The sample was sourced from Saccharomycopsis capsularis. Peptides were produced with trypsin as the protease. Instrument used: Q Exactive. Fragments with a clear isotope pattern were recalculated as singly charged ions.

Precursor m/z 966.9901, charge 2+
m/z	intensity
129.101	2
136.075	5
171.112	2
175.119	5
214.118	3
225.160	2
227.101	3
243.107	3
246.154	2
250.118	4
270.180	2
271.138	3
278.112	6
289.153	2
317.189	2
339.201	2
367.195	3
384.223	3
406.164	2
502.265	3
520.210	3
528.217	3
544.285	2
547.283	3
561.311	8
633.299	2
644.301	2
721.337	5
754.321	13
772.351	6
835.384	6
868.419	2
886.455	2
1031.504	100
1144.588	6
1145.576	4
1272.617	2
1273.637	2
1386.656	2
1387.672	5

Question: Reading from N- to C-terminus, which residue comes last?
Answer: Arginine, i.e. R.

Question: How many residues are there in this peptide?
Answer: It contains 17 residues.

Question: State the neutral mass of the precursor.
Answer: The expression (m/z − 1.00728) × 2 evaluates to 1931.966 Da.

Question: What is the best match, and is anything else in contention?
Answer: LGVNYNQIPVNC[Carbamidomethyl]PFAAR
Est. probability: 0.99
Other possibilities: none in contention

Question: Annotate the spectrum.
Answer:
- 136.075: immonium Y
- 171.112: b2
- 175.119: y1
- 214.118: internal-VN
- 243.107: internal-NQ
- 246.154: y2
- 250.118: internal-NY-CO
- 270.180: b3
- 271.138: internal-GVN
- 278.112: internal-NY
- 317.189: y3
- 339.201: internal-QIP
- 367.195: b4-NH3
- 384.223: b4
- 520.210: internal-NYNQ
- 544.285: y5-NH3
- 547.283: b5
- 561.311: y5
- 644.301: b6-NH3
- 721.337: y6
- 772.351: b7-NH3
- 835.384: y7
- 1031.504: y9
- 1144.588: y10

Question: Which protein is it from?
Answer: Catalase (DASC09_003310, A0AAV5QE31, Saccharomycopsis crataegensis), residues 346 to 362 (shared; other genes: 1).

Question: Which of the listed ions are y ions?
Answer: y1, y2, y3, y5, y6, y7, y9 and y10.